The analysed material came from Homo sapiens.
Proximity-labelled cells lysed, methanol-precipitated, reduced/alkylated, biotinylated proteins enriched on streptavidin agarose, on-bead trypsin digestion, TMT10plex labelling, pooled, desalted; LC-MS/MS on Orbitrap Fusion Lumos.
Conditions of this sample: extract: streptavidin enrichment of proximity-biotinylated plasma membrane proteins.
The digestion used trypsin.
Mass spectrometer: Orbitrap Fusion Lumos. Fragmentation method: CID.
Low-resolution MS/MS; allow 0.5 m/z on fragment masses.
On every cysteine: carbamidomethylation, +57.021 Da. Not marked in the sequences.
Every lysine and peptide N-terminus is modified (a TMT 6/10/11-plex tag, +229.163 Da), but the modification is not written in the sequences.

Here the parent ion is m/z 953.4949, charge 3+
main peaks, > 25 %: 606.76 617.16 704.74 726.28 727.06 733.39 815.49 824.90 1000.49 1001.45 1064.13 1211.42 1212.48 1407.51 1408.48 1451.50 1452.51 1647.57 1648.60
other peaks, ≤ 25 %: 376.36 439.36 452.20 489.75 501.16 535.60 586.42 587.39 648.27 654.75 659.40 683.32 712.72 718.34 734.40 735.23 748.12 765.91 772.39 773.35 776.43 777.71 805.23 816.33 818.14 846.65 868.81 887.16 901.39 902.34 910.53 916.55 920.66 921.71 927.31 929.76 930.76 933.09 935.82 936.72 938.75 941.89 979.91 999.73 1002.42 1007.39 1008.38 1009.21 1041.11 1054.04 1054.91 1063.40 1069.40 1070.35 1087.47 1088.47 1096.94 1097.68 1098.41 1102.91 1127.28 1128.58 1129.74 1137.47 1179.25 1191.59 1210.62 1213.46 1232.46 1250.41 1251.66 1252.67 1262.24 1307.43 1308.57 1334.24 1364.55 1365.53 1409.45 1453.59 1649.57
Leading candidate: GQMLLEVSYGGSPVPNPGIFFTYR - 0.99
Calculated mass: 2857.4676 Da; Mass error: -1.6 ppm; Explained intensity: 54%; Bonds covered: 14 of 23; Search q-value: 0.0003; From protein: Plexin-B2 (PLXNB2, O15031); Residues: 957-980; Protein's organism: Homo sapiens; Residues whose order the peaks leave open: G1-L4, V7-S8, P13-V14, P15-P17, T22-R24
Fragment annotation: 733.39 y5; 452.20 y7 2+; 1211.42 y10; 1407.51 y12; 704.74 y12 2+; 748.12 y13 2+; 776.43 y14 2+; 805.23 y15 2+; 979.91 y18 2+; 659.40 b4; 772.39 b5; 901.39 b6; 1087.47 b8; 1250.41 b9; 1307.43 b10; 1364.55 b11; 1451.50 b12; 726.28 b12 2+; 1647.57 b14; 824.90 b14 2+; 1007.39 b18 2+; 1063.40 b19 2+; 1137.47 b20 2+; 1210.62 b21 2+; 1069.40 b8-H2O; 1070.35 b8-NH3; 1232.46 b9-H2O; 765.91 b13-H2O 2+; 815.49 b14-H2O 2+; 929.76 y17 2+ or b16 2+; 1000.49 y8 or b7; 734.40 y5 13C; 773.35 b5 13C; 902.34 b6 13C; 1088.47 b8 13C; 1212.48 y10 13C; 1308.57 b10 13C; 1365.53 b11 13C; 1408.48 y12 13C; 1452.51 b12 13C; 1648.60 b14 13C